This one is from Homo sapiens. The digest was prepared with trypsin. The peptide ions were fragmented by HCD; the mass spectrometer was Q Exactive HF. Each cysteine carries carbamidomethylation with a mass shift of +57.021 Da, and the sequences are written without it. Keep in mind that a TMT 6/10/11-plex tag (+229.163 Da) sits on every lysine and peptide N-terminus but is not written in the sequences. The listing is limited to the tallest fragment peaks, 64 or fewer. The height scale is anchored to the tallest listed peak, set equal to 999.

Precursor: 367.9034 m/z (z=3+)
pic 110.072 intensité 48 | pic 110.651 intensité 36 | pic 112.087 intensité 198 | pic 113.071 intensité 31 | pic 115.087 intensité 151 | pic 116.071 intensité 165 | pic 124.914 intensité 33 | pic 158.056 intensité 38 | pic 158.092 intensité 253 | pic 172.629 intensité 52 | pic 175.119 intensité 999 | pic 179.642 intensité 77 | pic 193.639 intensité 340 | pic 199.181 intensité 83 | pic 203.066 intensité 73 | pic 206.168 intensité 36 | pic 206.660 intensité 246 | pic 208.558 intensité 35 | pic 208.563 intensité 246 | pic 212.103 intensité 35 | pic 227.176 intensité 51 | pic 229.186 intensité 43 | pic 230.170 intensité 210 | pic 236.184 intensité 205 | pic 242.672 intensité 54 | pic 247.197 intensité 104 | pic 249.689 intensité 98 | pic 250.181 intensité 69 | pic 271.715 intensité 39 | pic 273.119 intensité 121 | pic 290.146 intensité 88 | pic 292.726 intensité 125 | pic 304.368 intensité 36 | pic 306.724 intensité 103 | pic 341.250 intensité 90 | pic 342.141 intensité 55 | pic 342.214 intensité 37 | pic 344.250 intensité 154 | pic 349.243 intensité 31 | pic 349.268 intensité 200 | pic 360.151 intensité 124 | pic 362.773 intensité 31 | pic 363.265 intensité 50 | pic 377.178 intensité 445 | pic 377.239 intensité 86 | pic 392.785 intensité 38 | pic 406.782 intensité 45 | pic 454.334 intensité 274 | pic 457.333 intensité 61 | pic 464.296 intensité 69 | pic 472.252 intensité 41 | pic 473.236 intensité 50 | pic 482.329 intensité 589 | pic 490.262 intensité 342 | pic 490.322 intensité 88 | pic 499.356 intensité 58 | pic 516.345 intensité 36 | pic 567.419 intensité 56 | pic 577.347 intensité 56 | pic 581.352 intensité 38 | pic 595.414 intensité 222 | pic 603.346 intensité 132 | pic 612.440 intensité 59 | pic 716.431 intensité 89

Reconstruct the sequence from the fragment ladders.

The precursor is at m/z 367.9034, its charge is 3+, and its neutral mass is 1100.688 Da.

y series, read from the C-terminus, beginning at water plus a proton (19.018):
y1 175.119: +156.101 = R
y2 290.146: +115.027 = D
y3 377.178: +87.032 = S
y4 490.262: +113.084 = L/I
y5 603.346: +113.084 = L/I
y6 716.431: +113.085 = L/I
From the final y ion to the whole peptide (MH+): 385.26 = R with the terminal +229.16

b series | from N-terminus | start H+ (1.007):
b2 499.356: +498.349 = possibly L/I + R, after taking off the terminal +229.16
b3 612.440: +113.084 = L/I

The spectrum matches RLIISDR, whose calculated mass is 1100.687 Da. The mass differences alone cannot distinguish L from I.

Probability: 0.99
Matched peaks: imm. R-NH3 (112.087) | y1-NH3 (158.092) | y1 (175.119) | b1 2+ (193.639) | internal-LI-CO (199.181) | internal-SD (203.066) | internal-LI (227.176) | intact tag (230.170) | b2 2+ (250.181) | y2-NH3 (273.119) | y2 (290.146) | b3 2+ (306.724) | y3-NH3 (360.151) | b4 2+ (363.265) | y3 (377.178) | b5 2+ (406.782) | b6 2+ (464.296) | y4-H2O (472.252) | y4-NH3 (473.236) | b2-NH3 (482.329) | y4 (490.262) | b2 (499.356) | b3-NH3 (595.414) | y5 (603.346) | b3 (612.440) | y6 (716.431)